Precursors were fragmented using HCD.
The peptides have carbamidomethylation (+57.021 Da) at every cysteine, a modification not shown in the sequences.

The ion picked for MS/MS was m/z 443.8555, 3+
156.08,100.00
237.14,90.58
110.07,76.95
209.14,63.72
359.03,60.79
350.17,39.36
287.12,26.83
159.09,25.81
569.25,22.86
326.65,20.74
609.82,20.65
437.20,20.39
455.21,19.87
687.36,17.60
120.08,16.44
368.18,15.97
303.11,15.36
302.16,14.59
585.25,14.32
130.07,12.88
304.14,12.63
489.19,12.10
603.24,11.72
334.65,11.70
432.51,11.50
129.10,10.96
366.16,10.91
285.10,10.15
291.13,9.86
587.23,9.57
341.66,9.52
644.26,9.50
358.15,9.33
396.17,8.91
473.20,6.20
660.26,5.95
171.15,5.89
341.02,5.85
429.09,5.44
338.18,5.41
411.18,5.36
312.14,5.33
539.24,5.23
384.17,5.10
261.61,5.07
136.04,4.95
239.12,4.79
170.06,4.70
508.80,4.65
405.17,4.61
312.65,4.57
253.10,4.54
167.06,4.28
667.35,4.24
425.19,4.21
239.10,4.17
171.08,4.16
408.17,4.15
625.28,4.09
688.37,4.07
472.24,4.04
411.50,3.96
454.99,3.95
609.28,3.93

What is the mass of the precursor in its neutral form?
1328.545 Da. Working: subtract the proton mass 1.00728 from the m/z, then multiply by 3.

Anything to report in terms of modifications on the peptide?
Yes, specifically oxidation on M10.

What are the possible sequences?
HVMSNTGNWM(ox)H
How sure: secure

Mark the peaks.
156.08 is y1 | 303.11 is y2 | 489.19 is y3 | 603.24 is y4 | 660.26 is y5 | 237.14 is b2 | 368.18 is b3 | 455.21 is b4 | 569.25 is b5 | 239.12 is y2-CH4SO | 285.10 is y2-H2O | 425.19 is y3-CH4SO | 539.24 is y4-CH4SO | 350.17 is b3-H2O | 437.20 is b4-H2O | 326.65 is b6-H2O++ | 209.14 is a2 | 358.15 is internal GNW | 110.07 is imm(H) | 159.09 is imm(W)

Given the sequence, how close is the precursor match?
The expected m/z is 443.8536, making the error +4.2 ppm.

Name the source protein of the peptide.
Nucleoporin NUP35 (NUP35, Q8NFH5), residues 202 to 212.

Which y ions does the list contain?
y1, y2, y3, y4 and y5.